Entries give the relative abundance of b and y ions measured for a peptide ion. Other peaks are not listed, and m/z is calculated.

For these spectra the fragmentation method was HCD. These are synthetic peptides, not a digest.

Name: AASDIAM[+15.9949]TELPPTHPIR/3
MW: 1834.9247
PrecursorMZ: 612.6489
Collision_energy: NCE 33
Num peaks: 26
143.081 19 b2
175.119 11 y1
230.114 6 b3
261.661 2 y4(2+)
288.203 1 y2
312.185 4 y5(2+)
345.140 14 b4
360.711 6 y6(2+)
385.256 17 y3
409.238 53 y7(2+)
458.225 4 b5
465.780 2 y8(2+)
522.315 6 y4
529.262 2 b6
580.825 4 y10(2+)
623.362 3 y5
654.342 3 y11(2+)
676.297 1 b7
689.861 5 y12(2+)
720.415 24 y6
817.468 100 y7
847.433 1 y15(2+)
930.552 13 y8
1059.595 8 y9
1160.642 11 y10
1307.678 2 y11

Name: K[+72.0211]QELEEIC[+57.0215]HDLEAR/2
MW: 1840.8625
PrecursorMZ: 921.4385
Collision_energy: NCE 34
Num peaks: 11
175.119 34 y1
246.156 50 y2
329.182 100 b2
375.199 14 y3
458.225 85 b3
488.283 59 y4
571.309 17 b4
603.310 27 y5
700.351 8 b5
740.369 44 y6
829.394 10 b6

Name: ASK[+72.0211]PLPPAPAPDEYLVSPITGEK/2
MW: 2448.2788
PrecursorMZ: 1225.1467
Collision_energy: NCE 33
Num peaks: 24
147.113 3 y1
333.177 5 y3
359.193 9 b3
434.225 10 y4
456.245 6 b4
569.329 4 b5
644.361 21 y6
724.369 2 y13(2+)
731.393 19 y7
808.414 3 y15(2+)
830.462 5 y8
834.472 3 b8
892.459 3 y17(2+)
940.986 100 y18(2+)
943.546 4 y9
1106.609 3 y10
1235.652 5 y11
1350.679 2 y12
1447.731 15 y13
1518.769 2 y14
1615.821 20 y15
1686.859 5 y16
1783.911 7 y17
1880.964 22 y18